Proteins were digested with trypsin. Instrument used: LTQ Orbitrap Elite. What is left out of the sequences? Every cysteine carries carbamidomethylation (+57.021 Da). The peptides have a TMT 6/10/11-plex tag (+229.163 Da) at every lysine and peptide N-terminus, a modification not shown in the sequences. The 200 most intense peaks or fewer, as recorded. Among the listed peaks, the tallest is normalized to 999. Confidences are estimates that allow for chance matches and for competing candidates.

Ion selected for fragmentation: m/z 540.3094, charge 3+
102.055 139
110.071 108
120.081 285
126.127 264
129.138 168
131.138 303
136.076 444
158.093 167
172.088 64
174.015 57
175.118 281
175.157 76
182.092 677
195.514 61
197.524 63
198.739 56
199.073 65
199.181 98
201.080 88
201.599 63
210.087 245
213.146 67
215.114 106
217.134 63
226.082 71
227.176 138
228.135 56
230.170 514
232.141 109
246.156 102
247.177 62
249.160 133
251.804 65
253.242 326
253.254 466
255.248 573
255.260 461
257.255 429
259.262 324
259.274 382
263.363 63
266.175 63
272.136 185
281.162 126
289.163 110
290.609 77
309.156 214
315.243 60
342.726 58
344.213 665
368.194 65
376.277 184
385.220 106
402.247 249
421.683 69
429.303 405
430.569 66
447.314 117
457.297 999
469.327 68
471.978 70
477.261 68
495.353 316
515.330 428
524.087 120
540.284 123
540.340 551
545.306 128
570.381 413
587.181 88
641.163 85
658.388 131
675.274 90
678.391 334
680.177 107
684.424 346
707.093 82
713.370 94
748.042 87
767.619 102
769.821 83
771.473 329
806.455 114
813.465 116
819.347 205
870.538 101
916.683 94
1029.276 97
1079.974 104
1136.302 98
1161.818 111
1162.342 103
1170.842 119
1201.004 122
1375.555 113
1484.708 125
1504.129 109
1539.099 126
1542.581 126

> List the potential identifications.
NIINEQYILNR 99%

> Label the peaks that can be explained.
175.12 = y1, 289.16 = y2, 402.25 = y3, 515.33 = y4, 678.39 = y5, 806.46 = y6, 344.21 = b1, 457.30 = b2, 570.38 = b3, 684.42 = b4, 813.47 = b5, 158.09 = y1-NH3, 272.14 = y2-NH3, 385.22 = y3-NH3, 429.30 = a2, 102.06 = imm E, 136.08 = imm Y, 230.17 = tag ion, 126.13 = reporter, 129.14 = reporter, 131.14 = reporter

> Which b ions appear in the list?
b1, b2, b3, b4 and b5.